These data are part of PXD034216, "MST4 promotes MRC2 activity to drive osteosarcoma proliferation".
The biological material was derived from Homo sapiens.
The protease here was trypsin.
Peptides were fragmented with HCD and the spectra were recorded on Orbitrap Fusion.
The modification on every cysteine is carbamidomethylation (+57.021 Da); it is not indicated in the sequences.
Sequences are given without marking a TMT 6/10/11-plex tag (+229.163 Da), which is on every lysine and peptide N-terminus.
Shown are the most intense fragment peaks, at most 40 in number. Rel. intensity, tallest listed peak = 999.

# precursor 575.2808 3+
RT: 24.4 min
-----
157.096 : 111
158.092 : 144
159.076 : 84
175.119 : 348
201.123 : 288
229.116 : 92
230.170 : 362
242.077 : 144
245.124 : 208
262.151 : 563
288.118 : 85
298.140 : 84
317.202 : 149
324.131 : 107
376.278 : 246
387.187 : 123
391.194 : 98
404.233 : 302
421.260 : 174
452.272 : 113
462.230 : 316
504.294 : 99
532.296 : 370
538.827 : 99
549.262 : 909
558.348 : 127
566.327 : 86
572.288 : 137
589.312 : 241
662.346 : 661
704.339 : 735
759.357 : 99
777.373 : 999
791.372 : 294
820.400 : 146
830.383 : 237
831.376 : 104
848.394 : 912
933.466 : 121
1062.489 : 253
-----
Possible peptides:
- SSQGDSGVDLSAESR | 99%
PTMs: only the fixed ones
Theoretical neutral mass: 1722.8223 Da
Explained intensity: 88%
Cleavages seen: 14 of 14
Taxon: Homo sapiens
Residues the ladder does not order: none
Assignments: {"y1+": 175.119, "y2+": 262.151, "y3+": 391.194, "y4+": 462.230, "y5+": 549.262, "y6+": 662.346, "y7+": 777.373, "y9+": 933.466, "b1+": 317.202, "b2+": 404.233, "b3+": 532.296, "b4+": 589.312, "b5+": 704.339, "b6+": 791.372, "b7+": 848.394, "b9+": 1062.489, "y1-NH3+": 158.092, "y2-NH3+": 245.124, "y7-H2O+": 759.357, "b4-NH3+": 572.288, "b7-H2O+": 830.383, "a3+": 504.294, "a7+": 820.400, "int(GV)": 157.096, "int(SA)": 159.076, "int(LS)": 201.123, "int(DL)": 229.116, "int(SAE)": 288.118, "int(DLSA)": 387.187, "whole tag": 230.170}